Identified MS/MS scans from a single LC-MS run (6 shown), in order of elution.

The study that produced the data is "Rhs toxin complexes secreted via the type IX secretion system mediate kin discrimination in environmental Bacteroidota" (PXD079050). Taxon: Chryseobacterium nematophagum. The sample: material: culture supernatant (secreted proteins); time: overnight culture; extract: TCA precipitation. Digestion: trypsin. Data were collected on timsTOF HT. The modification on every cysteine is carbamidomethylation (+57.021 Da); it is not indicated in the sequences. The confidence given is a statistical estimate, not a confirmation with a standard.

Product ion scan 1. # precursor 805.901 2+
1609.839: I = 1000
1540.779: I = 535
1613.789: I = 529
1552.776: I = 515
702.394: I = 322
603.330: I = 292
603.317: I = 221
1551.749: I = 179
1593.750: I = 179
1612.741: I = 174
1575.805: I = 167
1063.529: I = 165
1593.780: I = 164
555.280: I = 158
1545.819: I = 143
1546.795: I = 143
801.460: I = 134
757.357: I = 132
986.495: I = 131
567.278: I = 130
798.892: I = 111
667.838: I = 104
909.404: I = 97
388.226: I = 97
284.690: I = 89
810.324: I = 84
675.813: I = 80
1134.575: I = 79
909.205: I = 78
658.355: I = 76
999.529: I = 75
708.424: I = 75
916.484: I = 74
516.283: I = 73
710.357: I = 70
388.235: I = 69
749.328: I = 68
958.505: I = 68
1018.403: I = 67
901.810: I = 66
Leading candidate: LFDTAM(+15.99)DVVSQGGVR
Probability correct: 0.99
Next best: none
Monoisotopic mass: 1609.7770 Da
What each peak is: y4 388.23 | y5 516.28 | y6 603.32 | y7 702.39 | y8 801.46 | y9 916.48 | y10 1063.53 | y11 1134.58 | y13^2 675.81 | b7 810.32 | b8 909.40

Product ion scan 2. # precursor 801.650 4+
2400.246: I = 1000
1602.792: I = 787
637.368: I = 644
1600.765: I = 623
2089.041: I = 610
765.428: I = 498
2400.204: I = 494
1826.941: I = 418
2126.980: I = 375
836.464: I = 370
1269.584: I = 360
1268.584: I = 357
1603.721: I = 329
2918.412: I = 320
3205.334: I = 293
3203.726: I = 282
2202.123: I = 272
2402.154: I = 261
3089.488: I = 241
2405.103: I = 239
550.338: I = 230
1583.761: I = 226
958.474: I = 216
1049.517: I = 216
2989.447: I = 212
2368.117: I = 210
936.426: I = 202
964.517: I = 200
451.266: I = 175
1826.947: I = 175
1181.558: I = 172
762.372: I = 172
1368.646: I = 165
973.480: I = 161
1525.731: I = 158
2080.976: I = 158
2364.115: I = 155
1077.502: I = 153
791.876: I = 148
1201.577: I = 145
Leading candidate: ITAPFKEGDYTYYYKNDGLQAQSVLYR
Probability correct: 0.90
Next best: none
Monoisotopic mass: 3202.5611 Da
What each peak is: y3 451.27 | y4 550.34 | y5 637.37 | y6 765.43 | y7 836.46 | y8 964.52 | y24 2918.41 | y24^3 973.48 | y25 2989.45 | b18 2126.98 | b20 2368.12 | b12-H2O 1368.65

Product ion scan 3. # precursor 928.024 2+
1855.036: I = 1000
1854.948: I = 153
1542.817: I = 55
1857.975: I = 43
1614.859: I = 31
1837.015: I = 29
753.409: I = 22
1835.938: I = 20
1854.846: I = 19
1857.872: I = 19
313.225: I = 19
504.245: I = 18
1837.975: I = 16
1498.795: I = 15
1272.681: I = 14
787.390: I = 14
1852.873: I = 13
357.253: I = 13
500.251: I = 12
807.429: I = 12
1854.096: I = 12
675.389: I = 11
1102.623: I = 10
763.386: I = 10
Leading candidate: KIAPEVDSLNIGGGFPIK
Probability correct: 0.90
Next best: none
Monoisotopic mass: 1854.0251 Da; From protein: Arginine decarboxylase (D1631_07150, A0A3M7THP4)
What each peak is: y3 357.25 | y7 675.39 | y11 1102.62 | y15 1542.82 | y16^2 807.43 | b3 313.23 | b7 753.41 | b15 1498.80 | y15-NH3^2 763.39 | prec 1855.04

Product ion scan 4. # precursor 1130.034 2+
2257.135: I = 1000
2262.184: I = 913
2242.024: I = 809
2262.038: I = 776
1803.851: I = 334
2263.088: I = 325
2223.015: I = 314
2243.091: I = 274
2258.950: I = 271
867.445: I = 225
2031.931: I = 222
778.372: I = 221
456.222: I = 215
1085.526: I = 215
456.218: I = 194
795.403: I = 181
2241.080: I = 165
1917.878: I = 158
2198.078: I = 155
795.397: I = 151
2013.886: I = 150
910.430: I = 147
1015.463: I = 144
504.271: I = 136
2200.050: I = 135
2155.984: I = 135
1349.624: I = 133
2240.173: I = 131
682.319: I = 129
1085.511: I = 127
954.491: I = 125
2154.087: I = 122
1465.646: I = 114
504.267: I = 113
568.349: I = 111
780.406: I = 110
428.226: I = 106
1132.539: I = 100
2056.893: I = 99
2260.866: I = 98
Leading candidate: NINNPEIDTYMSSYIDELK
Probability correct: 0.99
Next best: none
Monoisotopic mass: 2258.0413 Da; From protein: Metalloprotease (D1632_01470, A0A3M7LD28)
What each peak is: y4 504.27 | y6 780.41 | y7 867.45 | y8 954.49 | y9 1085.51 | y11 1349.62 | y15 1803.85 | y16 1917.88 | y17 2031.93 | b4 456.22 | b6 682.32 | b7 795.40 | b8 910.43 | y17-H2O 2013.89 | b7-NH3 778.37 | a4 428.23

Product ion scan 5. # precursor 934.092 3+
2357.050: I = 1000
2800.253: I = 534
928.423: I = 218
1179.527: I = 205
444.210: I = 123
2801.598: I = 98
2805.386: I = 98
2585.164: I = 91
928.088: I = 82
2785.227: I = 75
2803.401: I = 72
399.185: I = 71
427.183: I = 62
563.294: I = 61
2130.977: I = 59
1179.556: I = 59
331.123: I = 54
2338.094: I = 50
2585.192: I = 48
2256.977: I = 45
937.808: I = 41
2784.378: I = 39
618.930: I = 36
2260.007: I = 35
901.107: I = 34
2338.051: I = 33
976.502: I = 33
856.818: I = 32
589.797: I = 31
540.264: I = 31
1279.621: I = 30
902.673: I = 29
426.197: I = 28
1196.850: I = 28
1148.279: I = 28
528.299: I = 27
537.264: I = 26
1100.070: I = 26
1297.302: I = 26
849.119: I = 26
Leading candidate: QSDIPETCELSWHLSCFFPYQR
Probability correct: 0.90
Next best: none
Monoisotopic mass: 2799.2421 Da; From protein: Tryptophan--tRNA ligase (trpS, A0A3M7TCQ5)
What each peak is: y4 563.29 | y16 2130.98 | y17 2260.01 | y18 2357.05 | y20 2585.16 | b3 331.12 | b4 444.21 | b4-H2O 426.20 | b4-NH3 427.18 | prec-H2O^3 928.09 | prec-NH3^3 928.42 | prec 2800.25

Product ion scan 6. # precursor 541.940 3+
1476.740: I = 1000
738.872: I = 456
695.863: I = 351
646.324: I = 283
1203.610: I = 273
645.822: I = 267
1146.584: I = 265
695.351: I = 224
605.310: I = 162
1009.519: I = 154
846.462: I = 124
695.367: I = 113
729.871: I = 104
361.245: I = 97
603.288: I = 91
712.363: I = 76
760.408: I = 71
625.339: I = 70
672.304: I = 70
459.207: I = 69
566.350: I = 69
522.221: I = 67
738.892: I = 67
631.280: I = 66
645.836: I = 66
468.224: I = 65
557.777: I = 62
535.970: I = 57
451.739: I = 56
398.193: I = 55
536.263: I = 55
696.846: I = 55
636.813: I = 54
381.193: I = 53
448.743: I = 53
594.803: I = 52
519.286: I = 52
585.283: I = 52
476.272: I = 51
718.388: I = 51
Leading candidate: FTYKHNDIESLEK
Probability correct: 0.90
Next best: none
Monoisotopic mass: 1622.7940 Da
What each peak is: y4 476.27 | y5 605.31 | y6 718.39 | y12 1476.74 | y12^2 738.87 | y12-H2O^2 729.87 | prec-NH3^3 536.26 | internal ESLE 459.21